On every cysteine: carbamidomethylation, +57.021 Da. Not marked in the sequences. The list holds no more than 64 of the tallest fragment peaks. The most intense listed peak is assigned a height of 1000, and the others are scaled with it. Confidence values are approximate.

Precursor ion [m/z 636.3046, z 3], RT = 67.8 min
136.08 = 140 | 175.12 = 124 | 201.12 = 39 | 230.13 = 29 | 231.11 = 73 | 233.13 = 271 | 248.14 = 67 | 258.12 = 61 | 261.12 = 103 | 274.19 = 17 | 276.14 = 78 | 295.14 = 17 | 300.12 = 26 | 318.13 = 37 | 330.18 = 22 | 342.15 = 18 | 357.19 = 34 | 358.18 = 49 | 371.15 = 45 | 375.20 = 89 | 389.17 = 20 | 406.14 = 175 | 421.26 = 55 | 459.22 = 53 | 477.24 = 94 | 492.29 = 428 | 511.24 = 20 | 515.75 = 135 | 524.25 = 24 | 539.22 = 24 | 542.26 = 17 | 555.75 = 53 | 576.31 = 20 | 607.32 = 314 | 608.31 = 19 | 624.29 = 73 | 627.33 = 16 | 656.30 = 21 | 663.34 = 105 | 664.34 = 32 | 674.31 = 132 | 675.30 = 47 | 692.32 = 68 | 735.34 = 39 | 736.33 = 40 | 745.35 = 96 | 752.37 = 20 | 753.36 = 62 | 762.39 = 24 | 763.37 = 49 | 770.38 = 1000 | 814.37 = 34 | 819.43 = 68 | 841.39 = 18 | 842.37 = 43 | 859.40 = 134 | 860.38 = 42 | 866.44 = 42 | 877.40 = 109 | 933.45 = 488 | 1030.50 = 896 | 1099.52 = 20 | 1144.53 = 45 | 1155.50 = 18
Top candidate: QFVTTDANPYYDAFVR
Certainty: 99%
Molecular formula: C88H123N21O27
Monoisotopic mass: 1905.8897 Da
Matched intensity: 80%
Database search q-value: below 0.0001
Protein: leucine--tRNA ligase (SMACR_08166, A0A8S8ZKG9)
Fragment assignments:
- 136.08: Y immonium
- 175.12: y1
- 201.12: int(VT)
- 233.13: int(PY-CO)
- 248.14: a2
- 258.12: b2-H2O
- 261.12: int(PY)
- 274.19: y2
- 276.14: b2
- 300.12: int(TTD-H2O)
- 318.13: int(TTD)
- 357.19: b3-H2O
- 358.18: b3-NH3
- 375.20: b3
- 389.17: int(TTDA)
- 421.26: y3
- 459.22: b4-NH3
- 492.29: y4
- 515.75: y8 2+
- 607.32: y5
- 674.31: b6-H2O
- 675.30: b6-NH3
- 692.32: b6
- 745.35: b7-H2O
- 752.37: y6-H2O
- 753.36: y6-NH3
- 763.37: b7
- 770.38: y6
- 859.40: b8-H2O
- 860.38: b8-NH3
- 877.40: b8
- 933.45: y7
- 1030.50: y8
Apparently also in the isolation window: QNWVVPAGSFGVSVGASSR, 3+, precursor 635.66. Ions: y5 477.24, y6 576.31, b5 627.33, y7 663.34, y9 819.43

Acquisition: In terms of species, the sample is from Sordaria macrospora. Sample details: strain: R19027 (wild type); genotype: wild type; genome: PRJNA391581; material: mycelium; time: 7 days; medium: BMM liquid medium; method: trypsin digestion, pH 8. The sample was digested using trypsin.